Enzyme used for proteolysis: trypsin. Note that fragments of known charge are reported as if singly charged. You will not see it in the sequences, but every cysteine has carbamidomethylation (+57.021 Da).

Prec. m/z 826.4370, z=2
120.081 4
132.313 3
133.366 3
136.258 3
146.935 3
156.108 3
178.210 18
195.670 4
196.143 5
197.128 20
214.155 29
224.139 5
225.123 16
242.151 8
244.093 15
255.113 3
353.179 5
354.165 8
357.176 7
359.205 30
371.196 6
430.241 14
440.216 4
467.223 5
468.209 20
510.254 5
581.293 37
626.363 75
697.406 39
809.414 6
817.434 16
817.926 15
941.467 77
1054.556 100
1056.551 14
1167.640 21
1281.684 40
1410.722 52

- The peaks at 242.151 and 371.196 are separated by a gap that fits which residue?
  They sit 129.045 apart, and that matches glutamate (E) (residue mass 129.043).

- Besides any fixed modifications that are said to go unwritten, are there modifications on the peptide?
  None to report.

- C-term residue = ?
  Arginine (R)

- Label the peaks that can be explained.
  y3 = 359.205, y4 = 430.241, y6 = 626.363, y7 = 697.406, y9 = 941.467, y10 = 1054.556, y11 = 1167.640, y12 = 1281.684, y13 = 1410.722, b2 = 242.151, b3 = 371.196, b2-H2O = 224.139, b2-NH3 = 225.123, b3-H2O = 353.179, b3-NH3 = 354.165, b4-H2O = 467.223, b4-NH3 = 468.209, b5-NH3 = 581.293, b7-NH3 = 809.414, a2 = 214.155, parent-H2O²⁺ = 817.434, parent-NH3²⁺ = 817.926, int. PV = 197.128, int. EN = 244.093, int. LEN = 357.176

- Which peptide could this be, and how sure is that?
  QLENLLDEAPVAPSR
Match confidence: secure